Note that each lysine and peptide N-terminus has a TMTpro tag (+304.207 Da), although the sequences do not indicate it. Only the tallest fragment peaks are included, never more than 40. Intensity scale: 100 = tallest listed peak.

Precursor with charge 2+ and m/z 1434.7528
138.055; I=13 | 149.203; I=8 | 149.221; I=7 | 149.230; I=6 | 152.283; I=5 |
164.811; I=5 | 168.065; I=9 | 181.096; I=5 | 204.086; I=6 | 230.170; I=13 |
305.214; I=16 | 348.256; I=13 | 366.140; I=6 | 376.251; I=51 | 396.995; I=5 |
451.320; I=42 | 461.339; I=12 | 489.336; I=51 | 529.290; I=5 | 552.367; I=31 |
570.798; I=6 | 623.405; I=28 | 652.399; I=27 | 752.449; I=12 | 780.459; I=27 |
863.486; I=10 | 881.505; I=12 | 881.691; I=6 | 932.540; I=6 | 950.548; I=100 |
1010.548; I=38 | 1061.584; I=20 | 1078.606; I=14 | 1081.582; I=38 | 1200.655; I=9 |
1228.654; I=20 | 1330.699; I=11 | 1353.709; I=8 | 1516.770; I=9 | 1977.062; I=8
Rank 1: ALYQTEAFTADFQQPTEATK, 99%
PTMs: only the fixed ones
Error: +2.5 ppm
Matched intensity: 79%
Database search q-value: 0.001
Organism: Mus musculus
Observed mass: 2867.491 Da
What each peak is:
305.214	tag ion
348.256	a1
376.251	b1
451.320	y1
461.339	a2
489.336	b2
552.367	y2
623.405	y3
652.399	b3
752.449	y4
780.459	b4
881.505	b5
932.540	y6-H2O
950.548	y6
1010.548	b6
1061.584	y7-NH3
1078.606	y7
1081.582	b7
1200.655	a8
1228.654	b8

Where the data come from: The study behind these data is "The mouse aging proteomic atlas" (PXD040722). This one is from Mus musculus. The sample: strain: C57BL/6J; genotype: wild type; mixed in run: ages 6, 15, 24 and 30 months. Proteins were digested with trypsin. Instrument | Orbitrap Fusion Lumos.